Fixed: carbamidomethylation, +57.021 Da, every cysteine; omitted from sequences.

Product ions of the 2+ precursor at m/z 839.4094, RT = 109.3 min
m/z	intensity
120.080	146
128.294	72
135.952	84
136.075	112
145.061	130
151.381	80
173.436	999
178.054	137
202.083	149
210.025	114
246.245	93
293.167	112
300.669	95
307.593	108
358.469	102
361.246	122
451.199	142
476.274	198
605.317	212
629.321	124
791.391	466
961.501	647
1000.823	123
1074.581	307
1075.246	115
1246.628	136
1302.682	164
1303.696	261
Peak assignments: 145.06 b2; 202.08 b3; 361.25 y3; 476.27 y4; 605.32 y5; 791.39 y6; 961.50 y8; 1074.58 y9; 1302.68 y12; 1303.70 y12 iso1
Sequence: SGGSSGGNLGLWEDTLK
Estimated probability: 99%
Also possible: none
Calculated mass: 1676.8006 Da | Error: +2.2 ppm | Backbone bonds with an ion: 9 of 16 | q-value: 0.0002 | Protein: GRB10-interacting GYF protein 1 (Gigyf1, Q99MR1) | Protein positions: 831-847 | Species: Mus musculus

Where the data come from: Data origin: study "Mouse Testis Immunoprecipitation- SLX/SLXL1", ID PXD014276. Sample species: Mus musculus. Immunoprecipitation of SLX/SLXL1 from mouse testis lysate followed by mass spectrometry. Testes from wild type, Slx knockout, Slxl1 knockout and double knockout males were compared to identify interacting proteins. Sample details: material: testis lysate; treatment: SLX/SLXL1 antibody immunoprecipitation. enzyme=trypsin. The fragments were produced by HCD.